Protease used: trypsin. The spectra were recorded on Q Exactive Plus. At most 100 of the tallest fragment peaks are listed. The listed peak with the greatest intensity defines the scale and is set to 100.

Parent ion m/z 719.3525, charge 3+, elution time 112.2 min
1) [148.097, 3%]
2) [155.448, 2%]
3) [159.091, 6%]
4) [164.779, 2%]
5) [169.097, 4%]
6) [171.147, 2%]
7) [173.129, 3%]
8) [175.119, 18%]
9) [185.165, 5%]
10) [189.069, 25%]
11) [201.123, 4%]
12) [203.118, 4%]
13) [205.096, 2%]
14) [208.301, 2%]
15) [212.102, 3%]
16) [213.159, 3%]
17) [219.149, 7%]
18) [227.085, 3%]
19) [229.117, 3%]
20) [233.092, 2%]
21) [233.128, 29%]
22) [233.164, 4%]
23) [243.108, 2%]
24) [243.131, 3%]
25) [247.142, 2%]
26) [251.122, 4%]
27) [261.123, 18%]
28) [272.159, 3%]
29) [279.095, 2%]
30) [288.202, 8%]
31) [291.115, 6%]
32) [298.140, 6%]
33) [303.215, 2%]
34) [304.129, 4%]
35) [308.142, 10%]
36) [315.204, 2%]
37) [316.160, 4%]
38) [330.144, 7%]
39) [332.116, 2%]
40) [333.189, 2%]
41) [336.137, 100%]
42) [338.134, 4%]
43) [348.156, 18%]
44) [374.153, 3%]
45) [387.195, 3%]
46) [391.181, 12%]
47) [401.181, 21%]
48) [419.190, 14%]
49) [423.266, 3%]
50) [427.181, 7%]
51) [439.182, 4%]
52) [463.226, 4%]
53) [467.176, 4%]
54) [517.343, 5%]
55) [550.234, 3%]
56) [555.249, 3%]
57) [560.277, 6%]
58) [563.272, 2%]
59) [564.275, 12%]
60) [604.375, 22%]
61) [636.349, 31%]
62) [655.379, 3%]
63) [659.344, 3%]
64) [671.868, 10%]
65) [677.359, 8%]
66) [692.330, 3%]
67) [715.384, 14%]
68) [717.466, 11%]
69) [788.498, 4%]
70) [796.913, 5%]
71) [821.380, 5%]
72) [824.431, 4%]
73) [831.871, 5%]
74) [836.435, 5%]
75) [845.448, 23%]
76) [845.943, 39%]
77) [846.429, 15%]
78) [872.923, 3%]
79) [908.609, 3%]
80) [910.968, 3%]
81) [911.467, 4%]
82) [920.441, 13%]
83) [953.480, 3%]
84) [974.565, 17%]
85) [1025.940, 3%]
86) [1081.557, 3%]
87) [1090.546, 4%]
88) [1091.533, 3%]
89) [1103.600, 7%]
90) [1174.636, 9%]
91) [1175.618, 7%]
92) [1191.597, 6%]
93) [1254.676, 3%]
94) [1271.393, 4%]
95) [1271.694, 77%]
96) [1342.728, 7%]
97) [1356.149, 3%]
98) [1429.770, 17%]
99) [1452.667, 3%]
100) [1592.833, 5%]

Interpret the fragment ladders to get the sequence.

Precursor: m/z 719.3525; charge: 3+; neutral mass: 2155.036 Da.

y-ion series, C-terminus onward, starting at 19.018 (water plus a proton):
y1 175.119: +156.101 = R
y2 303.215: +128.096 = K
y4 517.343: +214.128 = a gap that fits L/I + T (order open)
y5 604.375: +87.032 = S
y6 717.466: +113.091 = L/I
y7 788.498: +71.032 = A
y? 974.565: +186.067 = a gap that fits W, or A + D, or E + G (order open)
y? 1103.600: +129.035 = E
y? 1174.636: +71.036 = A
y? 1271.694: +97.058 = P
y? 1342.728: +71.034 = A
y? 1429.770: +87.042 = S
y? 1592.833: +163.063 = Y
Spacing between the final y ion and MH+: 563.21 = a gap (residues unknown)

b series, reading in from the N-terminus, initial value a proton (1.007):
b2 189.069: +188.062 = a gap that fits G + M, or S + T (order open)
b3 336.137: +147.068 = F
b4 467.176: +131.039 = M

Between the cleavages of b 467.176 and y 1592.833, by the precursor mass: 97.04 = P

That gives (188.062 Da)FMPYSAPAE(186.067 Da)ALS(214.128 Da)KR; these steps do not settle the rest. I and L are not distinguished.

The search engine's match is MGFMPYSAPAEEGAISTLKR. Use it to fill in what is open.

MG accounts for the 188.062 gap (calc. 188.062).
EG accounts for the 186.067 gap (calc. 186.064).
TL accounts for the 214.128 gap (calc. 214.132).
Total: 2155.044 Da calculated, 2155.036 Da from the precursor.

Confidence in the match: very strong
Peak assignments:
mz,ion
169.097,int AP
173.129,int IS-CO
175.119,y1
189.069,b2
201.123,int IS
205.096,int GF
233.128,int PY-CO
261.123,int PY
272.159,int AIS
298.140,int PAE
303.215,y2
308.142,a3
330.144,int PYS-H2O
336.137,b3
348.156,int PYS
419.190,int PYSA
423.266,y8++
427.181,int PAEE
439.182,a4
467.176,b4
517.343,y4
604.375,y5
636.349,y12++
671.868,y13++
715.384,y14++
717.466,y6
788.498,y7
796.913,y15++
836.435,y16-H2O++
845.448,y16++
845.943,y16++ isotope
910.968,y17++
911.467,y17++ isotope
974.565,y9
1103.600,y10
1174.636,y11
1254.676,y12-NH3
1271.694,y12
1342.728,y13
1429.770,y14
1592.833,y15